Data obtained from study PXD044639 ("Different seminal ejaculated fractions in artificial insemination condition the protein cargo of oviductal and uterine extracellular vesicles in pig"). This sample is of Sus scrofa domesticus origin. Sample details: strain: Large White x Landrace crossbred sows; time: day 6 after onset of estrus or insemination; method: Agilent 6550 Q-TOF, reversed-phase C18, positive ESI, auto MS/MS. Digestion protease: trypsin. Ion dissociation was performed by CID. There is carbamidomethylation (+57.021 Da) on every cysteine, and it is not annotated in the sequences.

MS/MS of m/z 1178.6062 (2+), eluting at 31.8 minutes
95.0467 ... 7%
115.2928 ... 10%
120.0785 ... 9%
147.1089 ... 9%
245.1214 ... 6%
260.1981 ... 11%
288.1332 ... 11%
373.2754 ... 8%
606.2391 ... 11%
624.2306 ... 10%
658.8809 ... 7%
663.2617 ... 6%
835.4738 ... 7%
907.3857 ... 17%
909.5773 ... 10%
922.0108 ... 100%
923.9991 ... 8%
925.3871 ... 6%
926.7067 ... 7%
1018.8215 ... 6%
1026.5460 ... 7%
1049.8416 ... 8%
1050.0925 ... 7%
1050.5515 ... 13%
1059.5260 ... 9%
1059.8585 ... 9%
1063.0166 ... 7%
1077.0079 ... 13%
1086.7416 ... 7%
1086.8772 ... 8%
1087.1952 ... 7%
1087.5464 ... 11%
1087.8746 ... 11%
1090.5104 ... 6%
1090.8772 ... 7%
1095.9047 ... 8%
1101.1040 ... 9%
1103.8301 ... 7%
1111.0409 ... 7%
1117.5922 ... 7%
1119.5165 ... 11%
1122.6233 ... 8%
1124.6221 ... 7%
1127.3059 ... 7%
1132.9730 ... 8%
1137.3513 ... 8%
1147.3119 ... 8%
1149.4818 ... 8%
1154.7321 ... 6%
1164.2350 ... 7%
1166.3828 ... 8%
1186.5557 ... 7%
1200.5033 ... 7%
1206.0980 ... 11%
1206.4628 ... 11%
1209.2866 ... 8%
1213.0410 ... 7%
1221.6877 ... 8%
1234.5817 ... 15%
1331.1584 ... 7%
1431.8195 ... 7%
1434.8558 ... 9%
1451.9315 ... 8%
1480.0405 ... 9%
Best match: GTFCGTGPFPLVYMLNDLLLK
Conf.: probable
Competing matches: -
Mods: only the fixed ones
Elemental formula: C110H170N24O29S2
Precursor error: -1.2 ppm
Matched intensity: 20%
Bond coverage: 5 of 20
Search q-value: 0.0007
Observed mass: 2355.198 Da
Stretches of unproven order: G1-F9, P10-L11, Y13-L18, L20-K21
Peak identities: b9-H2O (907.3857) | b12 (1234.5817) | b3-H2O (288.1332) | b6-H2O (606.2391) | y2 (260.1981) | immonium F (120.0785) | y3 (373.2754) | y9 (1122.6233) | y10 (1221.6877) | y11-H2O^2+ (658.8809) | y12 (1431.8195) | b9 (925.3871) | b7-H2O (663.2617)